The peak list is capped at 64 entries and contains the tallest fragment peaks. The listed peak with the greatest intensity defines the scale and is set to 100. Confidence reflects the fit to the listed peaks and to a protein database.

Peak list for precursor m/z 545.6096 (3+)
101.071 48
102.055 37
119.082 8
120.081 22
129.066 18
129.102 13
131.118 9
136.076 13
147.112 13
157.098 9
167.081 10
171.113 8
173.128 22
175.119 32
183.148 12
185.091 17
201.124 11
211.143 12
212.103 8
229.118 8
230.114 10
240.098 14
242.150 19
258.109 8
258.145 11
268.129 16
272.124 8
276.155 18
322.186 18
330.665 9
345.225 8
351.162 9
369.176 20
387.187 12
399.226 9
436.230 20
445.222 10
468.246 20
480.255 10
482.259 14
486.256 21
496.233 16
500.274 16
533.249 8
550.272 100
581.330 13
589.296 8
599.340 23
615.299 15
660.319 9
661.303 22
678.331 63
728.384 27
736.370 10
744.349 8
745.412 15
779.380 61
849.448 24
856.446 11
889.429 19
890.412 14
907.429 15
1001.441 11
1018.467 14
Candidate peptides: {"IPSTTVEQTQNNFR": "99%"}
Modifications: none; Elemental formula: C69H111N21O25; Bond coverage: 11 of 13; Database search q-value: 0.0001; From protein: glutamate synthase (ferredoxin) (AXG93_3217s1470, A0A176VWF3); Residues: 822-835; Taxon: Marchantia polymorpha; Neutral mass: 1633.807 Da; Order not fixed by the main ion series: I1-P2, S3-T4
Assigned peaks:
101.071 48 Imm-Q
102.055 37 Imm-E
119.082 8 unknown
120.081 22 Imm-F
129.066 18 unknown
129.102 13 unknown
131.118 9 unknown
136.076 13 unknown
147.112 13 unknown
157.098 9 internal PS-28
167.081 10 internal PS-18
171.113 8 unknown
173.128 22 internal TV-28
175.119 32 y1
183.148 12 a2
185.091 17 internal PS
201.124 11 internal TV
211.143 12 b2
212.103 8 internal QT-18
229.118 8 internal VE
230.114 10 internal QT
240.098 14 internal EQ-18
242.150 19 unknown
258.109 8 internal EQ
258.145 11 unknown
268.129 16 unknown
272.124 8 unknown
276.155 18 unknown
322.186 18 y2
330.665 9 unknown
345.225 8 unknown
351.162 9 unknown
369.176 20 unknown
387.187 12 internal PSTT
399.226 9 b4
436.230 20 y3
445.222 10 y7-18(2+)
468.246 20 unknown
480.255 10 unknown
482.259 14 b5-18
486.256 21 internal PSTTV
496.233 16 unknown
500.274 16 b5
533.249 8 y4-17
550.272 100 y4
581.330 13 b6-18
589.296 8 unknown
599.340 23 b6
615.299 15 internal PSTTVE
660.319 9 y11-18(2+)
661.303 22 y5-17
678.331 63 y5
728.384 27 b7
736.370 10 unknown
744.349 8 unknown
745.412 15 unknown
779.380 61 y6
849.448 24 unknown
856.446 11 b8
889.429 19 y7-18
890.412 14 y7-17
907.429 15 y7
1001.441 11 unknown
1018.467 14 y8-18

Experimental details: The sample is from Marchantia polymorpha. Digestion was done with trypsin. Acquired on Q Exactive Plus with HCD.